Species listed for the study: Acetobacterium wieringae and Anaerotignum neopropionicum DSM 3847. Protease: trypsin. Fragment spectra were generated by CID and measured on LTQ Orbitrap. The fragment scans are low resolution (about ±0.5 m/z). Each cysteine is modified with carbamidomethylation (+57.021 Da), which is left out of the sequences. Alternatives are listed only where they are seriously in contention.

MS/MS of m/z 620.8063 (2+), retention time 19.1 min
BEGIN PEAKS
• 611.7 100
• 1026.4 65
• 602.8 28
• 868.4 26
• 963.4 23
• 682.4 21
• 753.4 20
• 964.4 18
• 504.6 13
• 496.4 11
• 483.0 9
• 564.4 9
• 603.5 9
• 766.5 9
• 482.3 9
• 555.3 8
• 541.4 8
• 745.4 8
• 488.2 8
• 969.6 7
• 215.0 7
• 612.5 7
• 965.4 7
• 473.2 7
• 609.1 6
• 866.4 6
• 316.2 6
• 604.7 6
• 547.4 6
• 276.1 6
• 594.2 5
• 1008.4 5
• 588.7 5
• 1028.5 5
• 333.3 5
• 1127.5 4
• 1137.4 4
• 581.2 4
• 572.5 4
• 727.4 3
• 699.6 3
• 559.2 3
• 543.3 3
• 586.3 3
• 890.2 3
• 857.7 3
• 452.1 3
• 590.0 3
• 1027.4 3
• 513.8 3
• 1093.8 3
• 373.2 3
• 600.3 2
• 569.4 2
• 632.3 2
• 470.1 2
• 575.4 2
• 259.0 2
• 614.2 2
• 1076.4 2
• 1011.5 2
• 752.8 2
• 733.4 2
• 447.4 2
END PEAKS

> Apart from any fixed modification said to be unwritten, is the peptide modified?
Modifications to report: none.

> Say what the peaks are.
333.3 (y3 +SVK) | 496.4 (y4 +Y) | 682.4 (y6 +AD) | 753.4 (y7 +A) | 868.4 (y8 +D) | 969.6 (y9 +T) | 1026.4 (y10 +G) | 513.8 (y10^2+) | 1127.5 (y11 +T) | 564.4 (y11^2+) | 373.2 (b4) | 488.2 (b5 +D) | 559.2 (b6 +A) | 745.4 (b8 +AD) | 316.2 (y3-NH3) | 594.2 (y5-NH3) | 555.3 (y11-H2O^2+) | 541.4 (b6-H2O) | 727.4 (b8-H2O) | 1076.4 (b11-H2O) | 611.7 (parent-H2O^2+) | 1027.4 (y10 isotope)

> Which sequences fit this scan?
LTGTDAADYSVK - firm